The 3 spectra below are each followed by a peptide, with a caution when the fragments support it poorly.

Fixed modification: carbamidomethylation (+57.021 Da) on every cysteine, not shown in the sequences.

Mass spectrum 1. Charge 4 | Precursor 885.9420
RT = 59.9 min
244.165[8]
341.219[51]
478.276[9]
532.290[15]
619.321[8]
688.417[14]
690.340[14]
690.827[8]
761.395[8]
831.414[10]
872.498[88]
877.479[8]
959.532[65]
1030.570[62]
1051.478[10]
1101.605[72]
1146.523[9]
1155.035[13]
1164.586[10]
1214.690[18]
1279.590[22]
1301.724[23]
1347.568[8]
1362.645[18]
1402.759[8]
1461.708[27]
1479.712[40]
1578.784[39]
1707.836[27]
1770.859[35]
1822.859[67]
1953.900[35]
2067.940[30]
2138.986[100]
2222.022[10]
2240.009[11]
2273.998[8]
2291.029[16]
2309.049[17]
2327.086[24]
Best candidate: APNKPEGHYGIDTVVEDMNATSIAASPSPIHPPK - firm
Modifications: none
Source protein: phosphoserine phosphatase (SMACR_05447, A0A8S8ZJR3)
Annotation:
244.165[8] <y(2)>
341.219[51] <y(3)>
478.276[9] <y(4)>
532.290[15] <int. PSPIH>
619.321[8] <b(6)-H2O>
688.417[14] <y(6)>
690.340[14] <?>
690.827[8] <b(13)^2>
761.395[8] <?>
831.414[10] <b(8)>
872.498[88] <y(8)>
877.479[8] <?>
959.532[65] <y(9)>
1030.570[62] <y(10)>
1051.478[10] <b(10)>
1101.605[72] <y(11)>
1146.523[9] <?>
1155.035[13] <b(22)-H2O^2>
1164.586[10] <b(11)>
1214.690[18] <y(12)>
1279.590[22] <b(12)>
1301.724[23] <y(13)>
1347.568[8] <?>
1362.645[18] <b(13)-H2O>
1402.759[8] <y(14)>
1461.708[27] <b(14)-H2O>
1479.712[40] <b(14)>
1578.784[39] <b(15)>
1707.836[27] <b(16)>
1770.859[35] <?>
1822.859[67] <b(17)>
1953.900[35] <b(18)>
2067.940[30] <b(19)>
2138.986[100] <b(20)>
2222.022[10] <b(21)-H2O>
2240.009[11] <b(21)>
2273.998[8] <?>
2291.029[16] <?>
2309.049[17] <b(22)-H2O>
2327.086[24] <b(22)>

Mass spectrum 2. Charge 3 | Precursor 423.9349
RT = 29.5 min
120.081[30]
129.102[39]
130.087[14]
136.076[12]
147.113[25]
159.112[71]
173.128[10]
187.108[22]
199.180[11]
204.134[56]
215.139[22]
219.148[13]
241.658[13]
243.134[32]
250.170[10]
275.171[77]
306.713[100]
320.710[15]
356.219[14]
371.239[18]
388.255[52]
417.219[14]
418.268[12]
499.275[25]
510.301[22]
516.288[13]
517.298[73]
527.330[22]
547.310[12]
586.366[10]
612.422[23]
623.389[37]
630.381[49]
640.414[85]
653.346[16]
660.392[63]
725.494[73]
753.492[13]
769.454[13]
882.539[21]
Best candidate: KRELLIEIAGK - firm
Modifications: none
Source protein: phosphoserine phosphatase (SMACR_05447, A0A8S8ZJR3)
Annotation:
120.081[30] <?>
129.102[39] <y(1)-H2O>
130.087[14] <y(1)-NH3>
136.076[12] <?>
147.113[25] <y(1)>
159.112[71] <?>
173.128[10] <?>
187.108[22] <y(2)-NH3>
199.180[11] <?>
204.134[56] <y(2)>
215.139[22] <int. EL-CO>
219.148[13] <?>
241.658[13] <?>
243.134[32] <int. EL>
250.170[10] <?>
275.171[77] <y(3)>
306.713[100] <?>
320.710[15] <b(5)^2>
356.219[14] <int. ELL>
371.239[18] <?>
388.255[52] <y(4)>
417.219[14] <?>
418.268[12] <?>
499.275[25] <?>
510.301[22] <b(4)-NH3>
516.288[13] <?>
517.298[73] <y(5)>
527.330[22] <b(4)>
547.310[12] <?>
586.366[10] <?>
612.422[23] <a(5)>
623.389[37] <b(5)-NH3>
630.381[49] <y(6)>
640.414[85] <b(5)>
653.346[16] <?>
660.392[63] <?>
725.494[73] <?>
753.492[13] <b(6)>
769.454[13] <?>
882.539[21] <b(7)>

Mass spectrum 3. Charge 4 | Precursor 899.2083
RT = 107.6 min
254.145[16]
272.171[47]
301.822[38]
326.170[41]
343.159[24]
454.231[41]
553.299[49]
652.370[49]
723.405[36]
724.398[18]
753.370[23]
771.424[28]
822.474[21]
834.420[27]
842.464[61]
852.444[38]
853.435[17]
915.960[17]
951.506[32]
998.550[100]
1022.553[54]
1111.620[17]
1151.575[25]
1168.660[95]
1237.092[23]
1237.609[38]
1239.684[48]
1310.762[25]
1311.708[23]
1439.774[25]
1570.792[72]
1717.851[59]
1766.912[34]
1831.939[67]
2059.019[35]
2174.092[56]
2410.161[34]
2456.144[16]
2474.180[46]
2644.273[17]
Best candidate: EGIPLDQVVAVGDGANDLLM[Oxidation]MEAAGLGVAWNAKPR - fair; else EGIPLDQVVAVGDGANDLLMM[Oxidation]EAAGLGVAWNAKPR - speculative
Source protein: phosphoserine phosphatase (SMACR_05447, A0A8S8ZJR3)
Annotation for the leading candidate:
254.145[16] <?>
272.171[47] <y(2)>
301.822[38] <?>
326.170[41] <int. PLD>
343.159[24] <int. DQV>
454.231[41] <int. PLDQ>
553.299[49] <int. PLDQV>
652.370[49] <?>
723.405[36] <?>
724.398[18] <?>
753.370[23] <b(7)>
771.424[28] <y(6)>
822.474[21] <?>
834.420[27] <b(8)-H2O>
842.464[61] <y(7)>
852.444[38] <b(8)>
853.435[17] <?>
915.960[17] <y(17)^2>
951.506[32] <b(9)>
998.550[100] <y(9)>
1022.553[54] <b(10)>
1111.620[17] <y(10)>
1151.575[25] <?>
1168.660[95] <y(11)>
1237.092[23] <y(24)^2>
1237.609[38] <?>
1239.684[48] <y(12)>
1310.762[25] <?>
1311.708[23] <?>
1439.774[25] <y(14)>
1570.792[72] <y(15)>
1717.851[59] <y(16)>
1766.912[34] <?>
1831.939[67] <?>
2059.019[35] <y(19)>
2174.092[56] <?>
2410.161[34] <?>
2456.144[16] <y(24)-NH3>
2474.180[46] <?>
2644.273[17] <?>

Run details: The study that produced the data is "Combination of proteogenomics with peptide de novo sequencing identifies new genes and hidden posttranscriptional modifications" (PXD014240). Sampled organism(s): Sordaria macrospora. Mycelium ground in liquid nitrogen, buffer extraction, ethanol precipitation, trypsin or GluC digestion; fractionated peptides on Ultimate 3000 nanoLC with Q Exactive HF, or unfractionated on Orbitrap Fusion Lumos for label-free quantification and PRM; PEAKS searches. Sample conditions: strain: R19027 (wild type); genotype: wild type; genome: PRJNA391581; material: mycelium; time: 7 days; medium: BMM liquid medium; method: trypsin digestion, pH 8. The protease here was trypsin.